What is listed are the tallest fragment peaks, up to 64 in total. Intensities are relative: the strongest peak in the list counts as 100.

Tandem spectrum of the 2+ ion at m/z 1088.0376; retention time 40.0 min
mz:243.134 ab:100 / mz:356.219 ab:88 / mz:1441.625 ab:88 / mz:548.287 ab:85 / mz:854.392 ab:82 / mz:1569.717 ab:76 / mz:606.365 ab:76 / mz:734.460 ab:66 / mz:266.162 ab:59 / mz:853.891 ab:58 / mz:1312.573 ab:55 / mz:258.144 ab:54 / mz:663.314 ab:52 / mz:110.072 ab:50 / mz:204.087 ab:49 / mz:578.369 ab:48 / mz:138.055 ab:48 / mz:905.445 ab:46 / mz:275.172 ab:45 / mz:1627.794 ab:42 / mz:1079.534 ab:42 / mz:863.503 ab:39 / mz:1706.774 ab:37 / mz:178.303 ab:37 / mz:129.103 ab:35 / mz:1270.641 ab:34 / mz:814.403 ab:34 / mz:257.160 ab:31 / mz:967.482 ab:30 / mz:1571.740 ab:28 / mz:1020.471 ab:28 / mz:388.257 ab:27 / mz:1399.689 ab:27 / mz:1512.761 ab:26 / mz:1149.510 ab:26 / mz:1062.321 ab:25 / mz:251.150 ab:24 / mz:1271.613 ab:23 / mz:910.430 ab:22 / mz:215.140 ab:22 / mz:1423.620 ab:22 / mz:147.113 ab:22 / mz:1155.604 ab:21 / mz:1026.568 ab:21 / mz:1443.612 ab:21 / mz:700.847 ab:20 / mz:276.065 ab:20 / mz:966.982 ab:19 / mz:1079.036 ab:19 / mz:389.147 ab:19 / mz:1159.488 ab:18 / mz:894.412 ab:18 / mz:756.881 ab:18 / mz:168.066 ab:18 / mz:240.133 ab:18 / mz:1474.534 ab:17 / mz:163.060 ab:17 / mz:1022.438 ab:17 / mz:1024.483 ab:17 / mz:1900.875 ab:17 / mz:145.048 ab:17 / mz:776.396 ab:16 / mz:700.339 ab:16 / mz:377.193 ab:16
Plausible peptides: {"LELLHKEYEDEIDC[Carbamidomethyl]LQK": "99%"}
Mods: carbamidomethylation on C14
Elemental formula: C95H151N23O33S
Calculated mass: 2174.0565 Da
Mass error: +1.9 ppm
Share of listed intensity explained: 83%
Cleavages seen: 15 of 16
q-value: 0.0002
Protein's organism: Homo sapiens
Order not fixed by the main ion series: L1-E2
Matched peaks: 147.11 (y1+), 275.17 (y2+), 388.26 (y3+), 548.29 (y4+), 663.31 (y5+), 776.40 (y6+), 905.45 (y7+), 1020.47 (y8+), 1149.51 (y9+), 1312.57 (y10+), 1441.63 (y11+), 1569.72 (y12+), 1706.77 (y13+), 853.89 (y13++), 910.43 (y14++), 966.98 (y15++), 243.13 (b2+), 356.22 (b3+), 606.37 (b5+), 734.46 (b6+), 863.50 (b7+), 1026.57 (b8+), 1155.60 (b9+), 1270.64 (b10+), 1399.69 (b11+), 700.34 (b11++), 1512.76 (b12+), 756.88 (b12++), 1627.79 (b13+), 814.40 (b13++), 894.41 (b14++), 1900.88 (b15+), 129.10 (y1-H2O+), 257.16 (y2-H2O+), 258.14 (y2-NH3+), 1423.62 (y11-H2O+), 215.14 (a2+), 578.37 (a5+), 1079.04 (precursor-H2O++), 1079.53 (precursor-NH3++), 251.15 (LH internal), 266.16 (HK internal), 276.07 (DC[Carbamidomethyl] internal), 389.15 (IDC[Carbamidomethyl] internal), 110.07 (immonium H), 700.85 (b11++ isotope), 854.39 (y13++ isotope), 967.48 (y15++ isotope)

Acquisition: The biological material was derived from Homo sapiens. Sample details: strain: HepG2; material: cells; genotype: ectopic expression of FLAG-tagged insulin receptor; extract: anti-FLAG immunoprecipitation of insulin receptor, on-bead trypsin digest. Cleavage enzyme: trypsin. The spectra come from Orbitrap Fusion Lumos, and fragmentation was by HCD.